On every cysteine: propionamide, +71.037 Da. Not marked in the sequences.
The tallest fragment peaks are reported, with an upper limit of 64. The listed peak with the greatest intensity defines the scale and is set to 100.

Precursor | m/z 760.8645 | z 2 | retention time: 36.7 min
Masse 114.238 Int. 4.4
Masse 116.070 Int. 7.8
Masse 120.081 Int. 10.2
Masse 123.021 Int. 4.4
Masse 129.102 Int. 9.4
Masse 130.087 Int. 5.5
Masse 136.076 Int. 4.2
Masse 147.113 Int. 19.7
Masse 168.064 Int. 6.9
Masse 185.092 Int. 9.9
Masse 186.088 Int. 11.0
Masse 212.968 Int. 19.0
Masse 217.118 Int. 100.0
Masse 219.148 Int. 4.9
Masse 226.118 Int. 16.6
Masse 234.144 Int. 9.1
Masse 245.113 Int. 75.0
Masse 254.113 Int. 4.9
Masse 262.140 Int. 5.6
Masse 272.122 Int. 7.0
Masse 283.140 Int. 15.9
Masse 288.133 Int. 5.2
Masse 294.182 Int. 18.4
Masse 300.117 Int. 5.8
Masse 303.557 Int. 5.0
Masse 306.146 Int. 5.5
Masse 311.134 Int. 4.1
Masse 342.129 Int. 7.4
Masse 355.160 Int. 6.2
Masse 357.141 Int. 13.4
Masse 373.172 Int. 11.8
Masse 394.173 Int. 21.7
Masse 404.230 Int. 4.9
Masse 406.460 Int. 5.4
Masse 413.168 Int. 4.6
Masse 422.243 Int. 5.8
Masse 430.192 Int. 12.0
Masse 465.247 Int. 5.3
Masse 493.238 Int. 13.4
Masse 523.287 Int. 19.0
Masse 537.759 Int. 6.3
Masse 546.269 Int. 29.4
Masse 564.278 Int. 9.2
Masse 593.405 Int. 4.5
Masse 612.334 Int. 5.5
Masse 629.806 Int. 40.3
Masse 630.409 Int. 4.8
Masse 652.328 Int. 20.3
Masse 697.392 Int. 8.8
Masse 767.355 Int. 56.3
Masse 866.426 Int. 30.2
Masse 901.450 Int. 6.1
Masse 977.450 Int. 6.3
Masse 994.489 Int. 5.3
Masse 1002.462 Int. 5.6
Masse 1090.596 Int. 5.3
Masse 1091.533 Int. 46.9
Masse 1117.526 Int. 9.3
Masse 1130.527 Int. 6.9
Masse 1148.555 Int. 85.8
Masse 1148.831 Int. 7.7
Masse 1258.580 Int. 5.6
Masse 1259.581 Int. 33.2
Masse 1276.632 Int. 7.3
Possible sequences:
1. TE[+14.0157]QGPQVDETQFK, probable
Calculated mass: 1519.7155 Da
Precursor error: -0.7 ppm
Backbone bonds with an ion: 11 of 12
Measured neutral mass: 1519.714 Da
Order not shown by the fragments: T1-E2
Fragment annotation: 147.113 (y1), 294.182 (y2), 422.243 (y3), 523.287 (y4), 652.328 (y5), 767.355 (y6), 866.426 (y7), 994.489 (y8), 1091.533 (y9), 546.269 (y9^2+), 1148.555 (y10), 245.113 (b2), 373.172 (b3), 430.192 (b4), 129.102 (y1-H2O), 130.087 (y1-NH3), 404.230 (y3-H2O), 977.450 (y8-NH3), 537.759 (y9-NH3^2+), 1259.581 (y11-NH3), 629.806 (y11-H2O^2+), 355.160 (b3-H2O), 413.168 (b4-NH3), 217.118 (a2), 186.088 (int(QG)), 226.118 (int(PQ)), 254.113 (int(E[+14.0157]Q-H2O)), 272.122 (int(E[+14.0157]Q)), 283.140 (int(QGP)), 120.081 (imm F)

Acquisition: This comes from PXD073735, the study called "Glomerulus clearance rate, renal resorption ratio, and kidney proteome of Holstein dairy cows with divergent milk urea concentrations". Organism of origin: Bos taurus. Experimental condition: strain: German Holstein; material: kidney cortex and medulla; medium: total mixed ration, 15% crude protein. Digestion: trypsin. Mass spectrometer used: Q Exactive HF.